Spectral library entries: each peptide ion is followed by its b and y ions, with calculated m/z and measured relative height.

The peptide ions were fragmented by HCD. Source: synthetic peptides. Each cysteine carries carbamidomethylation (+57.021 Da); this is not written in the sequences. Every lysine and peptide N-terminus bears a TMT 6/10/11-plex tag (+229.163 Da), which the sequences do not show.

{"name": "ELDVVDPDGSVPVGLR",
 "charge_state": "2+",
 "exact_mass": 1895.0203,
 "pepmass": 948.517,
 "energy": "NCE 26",
 "ms2": [[175.119, 50, "y1"], [345.224, 20, "y3"], [359.213, 90, "b1"], [444.293, 10, "y4"], [472.297, 70, "b2"], [541.346, 70, "y5"], [587.324, 270, "b3"], [640.414, 10, "y6"], [686.392, 100, "b4"], [784.468, 370, "y8"], [785.461, 250, "b5"], [899.495, 20, "y9"], [900.488, 1000, "b6"], [996.547, 930, "y10"], [997.540, 460, "b7"], [1111.574, 80, "y11"], [1112.567, 240, "b8"], [1210.643, 50, "y12"], [1256.621, 10, "b10"], [1309.711, 100, "y13"], [1355.689, 40, "b11"], [1424.738, 30, "y14"], [1537.822, 20, "y15"]]}

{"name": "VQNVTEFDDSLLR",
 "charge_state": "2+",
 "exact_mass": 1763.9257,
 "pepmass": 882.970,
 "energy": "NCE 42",
 "ms2": [[175.119, 1000, "y1"], [288.203, 110, "y2"], [329.239, 670, "b1"], [401.287, 70, "y3"], [457.297, 450, "b2"], [488.319, 1000, "y4"], [571.340, 570, "b3"], [603.346, 490, "y5"], [670.409, 250, "b4"], [718.373, 40, "y6"], [771.456, 120, "b5"], [865.441, 90, "y7"], [900.499, 140, "b6"], [994.484, 30, "y8"], [1047.567, 20, "b7"], [1095.532, 30, "y9"], [1162.594, 20, "b8"], [1194.600, 10, "y10"], [1277.621, 30, "b9"], [1308.643, 20, "y11"], [1364.653, 20, "b10"]]}

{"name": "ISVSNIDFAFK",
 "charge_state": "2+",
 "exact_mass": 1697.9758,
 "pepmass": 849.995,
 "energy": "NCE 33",
 "ms2": [[343.254, 970, "b1"], [376.276, 790, "y1"], [430.286, 610, "b2"], [523.344, 580, "y2"], [529.355, 440, "b3"], [594.381, 370, "y3"], [616.387, 250, "b4"], [730.430, 380, "b5"], [741.450, 1000, "y4"], [843.514, 280, "b6"], [856.477, 490, "y5"], [958.541, 730, "b7"], [969.561, 140, "y6"], [1083.604, 120, "y7"], [1105.609, 170, "b8"], [1170.636, 290, "y8"], [1176.646, 180, "b9"], [1269.704, 90, "y9"], [1323.715, 100, "b10"], [1356.736, 290, "y10"]]}

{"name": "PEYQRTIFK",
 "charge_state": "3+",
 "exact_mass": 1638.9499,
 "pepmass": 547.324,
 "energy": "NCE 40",
 "ms2": [[327.223, 10, "b1"], [376.276, 620, "y1"], [447.292, 50, "y5^2+"], [452.248, 140, "b5^2+"], [456.266, 680, "b2"], [502.772, 60, "b6^2+"], [511.321, 40, "y6^2+"], [523.344, 1000, "y2"], [559.314, 60, "b7^2+"], [592.853, 250, "y7^2+"], [619.329, 430, "b3"], [632.848, 60, "b8^2+"], [657.374, 70, "y8^2+"], [737.476, 410, "y4"], [747.387, 230, "b4"], [1117.620, 10, "b7"], [1184.699, 20, "y7"], [1264.689, 30, "b8"]]}

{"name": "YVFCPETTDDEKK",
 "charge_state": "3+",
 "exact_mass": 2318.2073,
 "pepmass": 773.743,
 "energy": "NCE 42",
 "ms2": [[367.270, 90, "y2^2+"], [376.276, 260, "y1"], [393.234, 1000, "b1"], [431.792, 300, "y3^2+"], [489.305, 210, "y4^2+"], [492.302, 650, "b2"], [546.819, 30, "y5^2+"], [597.343, 20, "y6^2+"], [639.370, 380, "b3"], [647.866, 90, "y7^2+"], [712.388, 30, "y8^2+"], [733.534, 80, "y2"], [760.914, 130, "y9^2+"], [799.401, 220, "b4"], [840.929, 50, "y10^2+"], [862.576, 80, "y3"], [963.998, 10, "y12^2+"], [977.603, 60, "y4"], [1025.496, 30, "b6"], [1092.630, 40, "y5"], [1193.678, 30, "y6"], [1294.725, 30, "y7"], [1457.646, 20, "b10"], [1520.821, 60, "y9"]]}

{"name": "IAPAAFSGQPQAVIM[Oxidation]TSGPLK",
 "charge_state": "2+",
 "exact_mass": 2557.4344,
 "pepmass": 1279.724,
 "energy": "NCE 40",
 "ms2": [[343.254, 990, "b1"], [376.276, 650, "y1"], [414.291, 1000, "b2"], [489.360, 30, "y2"], [511.344, 100, "b3"], [582.381, 350, "b4"], [586.413, 400, "y3"], [643.434, 460, "y4"], [653.418, 380, "b5"], [730.466, 430, "y5"], [800.487, 250, "b6"], [831.514, 260, "y6"], [887.519, 140, "b7"], [944.540, 130, "b8"], [978.549, 50, "y7"], [1072.599, 440, "b9"], [1297.710, 70, "b11"], [1368.747, 60, "b12"], [1467.816, 60, "b13"], [1486.850, 30, "y12"]]}